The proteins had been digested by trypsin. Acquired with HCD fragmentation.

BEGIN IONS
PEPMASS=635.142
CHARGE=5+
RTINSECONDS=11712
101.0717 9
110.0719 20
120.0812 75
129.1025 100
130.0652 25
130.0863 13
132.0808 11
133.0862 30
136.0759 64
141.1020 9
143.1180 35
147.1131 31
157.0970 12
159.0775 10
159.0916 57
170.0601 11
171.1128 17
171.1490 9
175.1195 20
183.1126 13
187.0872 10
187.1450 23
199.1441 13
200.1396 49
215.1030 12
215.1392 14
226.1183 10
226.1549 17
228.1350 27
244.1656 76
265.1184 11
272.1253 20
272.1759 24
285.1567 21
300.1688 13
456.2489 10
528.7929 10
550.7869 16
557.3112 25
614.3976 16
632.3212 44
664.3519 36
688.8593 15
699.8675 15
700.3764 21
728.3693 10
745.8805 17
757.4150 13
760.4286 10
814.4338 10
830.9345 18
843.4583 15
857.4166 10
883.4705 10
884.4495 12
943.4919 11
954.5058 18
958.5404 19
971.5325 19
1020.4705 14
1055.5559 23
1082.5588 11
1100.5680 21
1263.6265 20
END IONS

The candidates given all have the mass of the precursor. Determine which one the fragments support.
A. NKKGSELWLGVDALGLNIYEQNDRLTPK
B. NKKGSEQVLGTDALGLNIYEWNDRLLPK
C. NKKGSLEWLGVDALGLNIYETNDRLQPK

A (NKKGSELWLGVDALGLNIYEQNDRLTPK).

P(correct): 99%
Marked peaks: 101.07 Q immonium, 129.10 y1-H2O, 130.09 y1-NH3, 136.08 Y immonium, 143.12 int LG-CO, 147.11 y1, 157.10 int GV, 159.09 W immonium, 171.11 int LG, 187.15 int LT-CO, 200.14 int LN-CO, 215.10 int VD, 215.14 int LT, 226.12 b2-NH3, 226.15 y2-H2O, 228.14 int LN, 244.17 y2, 272.13 int GVD, 272.18 int LW-CO, 285.16 int GLN, 300.17 int LW, 528.79 b9 2+, 550.79 y9 2+, 557.31 b10 2+, 614.40 y5, 632.32 y10 2+, 664.35 b12 2+, 688.86 y11 2+, 699.87 b13 2+, 745.88 y12 2+, 757.42 b7, 830.93 y14 2+, 843.46 y7, 943.49 b8, 954.51 y8-NH3, 971.53 y8, 1082.56 y9-H2O, 1100.57 y9, 1263.63 y10